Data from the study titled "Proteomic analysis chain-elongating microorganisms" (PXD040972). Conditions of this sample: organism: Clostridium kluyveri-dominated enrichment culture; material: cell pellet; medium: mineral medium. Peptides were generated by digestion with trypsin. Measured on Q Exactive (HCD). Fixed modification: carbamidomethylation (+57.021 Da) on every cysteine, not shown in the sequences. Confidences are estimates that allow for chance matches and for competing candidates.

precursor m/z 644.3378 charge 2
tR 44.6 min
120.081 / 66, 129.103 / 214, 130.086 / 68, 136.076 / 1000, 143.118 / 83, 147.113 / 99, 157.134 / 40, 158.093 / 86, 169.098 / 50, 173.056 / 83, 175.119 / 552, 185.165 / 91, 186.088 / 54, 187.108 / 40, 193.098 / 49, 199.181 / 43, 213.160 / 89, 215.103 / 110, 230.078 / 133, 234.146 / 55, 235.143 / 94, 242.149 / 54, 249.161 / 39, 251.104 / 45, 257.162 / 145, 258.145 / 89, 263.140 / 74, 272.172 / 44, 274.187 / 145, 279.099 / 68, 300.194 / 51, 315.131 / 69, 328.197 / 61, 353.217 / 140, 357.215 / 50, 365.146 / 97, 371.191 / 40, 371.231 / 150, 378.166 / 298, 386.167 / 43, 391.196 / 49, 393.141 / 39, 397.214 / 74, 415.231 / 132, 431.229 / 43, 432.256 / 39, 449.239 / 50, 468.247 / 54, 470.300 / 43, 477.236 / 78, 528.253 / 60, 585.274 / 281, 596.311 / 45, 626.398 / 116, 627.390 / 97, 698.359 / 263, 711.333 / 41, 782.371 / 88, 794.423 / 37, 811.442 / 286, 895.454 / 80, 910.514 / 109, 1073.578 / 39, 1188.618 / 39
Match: VDYVIIGHSER
Certainty: 99%
Other contenders: none
PTMs: none
Formula: C57H90N16O18
Precursor error: -0.7 ppm
Bonds covered: 8 of 10
Order not shown by the fragments: V1-D2, S9-E10
Matched peaks: imm Y (136.076) | y1-NH3 (158.093) | y1 (175.119) | internal VI-CO (185.165) | a2 (187.108) | internal VI (213.160) | b2 (215.103) | internal YV-CO (235.143) | internal DY-CO (251.104) | internal YV (263.140) | internal DY (279.099) | b3 (378.166) | y3 (391.196) | a4 (449.239) | b4 (477.236) | y4 (528.253) | y5 (585.274) | y6 (698.359) | y7-NH3 (794.423) | y7 (811.442) | y8 (910.514) | y9 (1073.578)